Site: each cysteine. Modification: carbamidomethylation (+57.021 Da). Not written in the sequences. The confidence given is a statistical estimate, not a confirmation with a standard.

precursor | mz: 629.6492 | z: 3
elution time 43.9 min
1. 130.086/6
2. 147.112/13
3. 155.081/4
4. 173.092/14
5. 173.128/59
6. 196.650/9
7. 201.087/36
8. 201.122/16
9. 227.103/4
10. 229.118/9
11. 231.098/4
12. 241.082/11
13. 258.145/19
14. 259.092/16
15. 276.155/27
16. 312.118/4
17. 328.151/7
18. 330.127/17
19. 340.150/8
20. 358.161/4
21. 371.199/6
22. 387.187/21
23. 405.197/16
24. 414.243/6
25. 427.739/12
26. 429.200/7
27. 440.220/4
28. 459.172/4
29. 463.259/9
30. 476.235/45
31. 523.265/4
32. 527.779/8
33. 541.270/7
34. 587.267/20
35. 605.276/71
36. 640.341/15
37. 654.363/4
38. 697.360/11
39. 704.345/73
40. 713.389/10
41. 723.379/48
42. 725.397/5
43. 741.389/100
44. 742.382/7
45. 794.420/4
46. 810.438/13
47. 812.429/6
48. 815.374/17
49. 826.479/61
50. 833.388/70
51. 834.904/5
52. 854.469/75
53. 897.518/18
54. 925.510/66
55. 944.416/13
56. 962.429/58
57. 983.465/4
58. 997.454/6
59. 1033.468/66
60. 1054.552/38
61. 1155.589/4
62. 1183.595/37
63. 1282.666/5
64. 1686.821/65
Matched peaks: 147.112 is y1 | 276.155 is y2 | 405.197 is y3 | 476.235 is y4 | 605.276 is y5 | 704.345 is y6 | 833.388 is y7 | 962.429 is y8 | 1033.468 is y9 | 1686.821 is y15 | 201.122 is b2 | 258.145 is b3 | 414.243 is b4 | 640.341 is b6 | 741.389 is b7 | 371.199 is b7++ | 854.469 is b8 | 427.739 is b8++ | 925.510 is b9 | 463.259 is b9++ | 1054.552 is b10 | 527.779 is b10++ | 1183.595 is b11 | 1282.666 is b12 | 130.086 is y1-NH3 | 387.187 is y3-H2O | 587.267 is y5-H2O | 815.374 is y7-H2O | 944.416 is y8-H2O | 834.904 is y15-H2O++ | 723.379 is b7-H2O | 173.128 is a2 | 713.389 is a7 | 826.479 is a8 | 897.518 is a9 | 173.092 is int(AE-CO) | 201.087 is int(AE) | 227.103 is int(PE) | 229.118 is int(EV) | 231.098 is int(ET) | 241.082 is int(EE-H2O) | 259.092 is int(EE) | 312.118 is int(AEE-H2O) | 328.151 is int(PET) | 330.127 is int(AEE) | 340.150 is int(EEV-H2O) | 358.161 is int(EEV) | 429.200 is int(AEEV) | 459.172 is int(EAEE)
ID: SLGRPETIAEEVEAEEK, probability 0.99
Formula: C79H131N21O32
Calculated monoisotopic mass: 1885.9269 Da
Explained intensity: 94%
Bond coverage: 14 of 16
Source protein: mitogen-activated protein kinase kinase (SMACR_01279, A0A8S8ZUP6)
Protein's organism: Sordaria macrospora
Precursor neutral mass: 1885.926 Da

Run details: Sample organism: Sordaria macrospora. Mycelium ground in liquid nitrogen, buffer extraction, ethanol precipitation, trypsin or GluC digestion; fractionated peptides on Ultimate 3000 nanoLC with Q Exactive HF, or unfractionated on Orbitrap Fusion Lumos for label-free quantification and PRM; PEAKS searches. Sample details: strain: R19027 (wild type); genotype: wild type; genome: PRJNA391581; material: mycelium; time: 7 days; medium: BMM liquid medium; method: trypsin digestion, pH 8. The protease used was trypsin.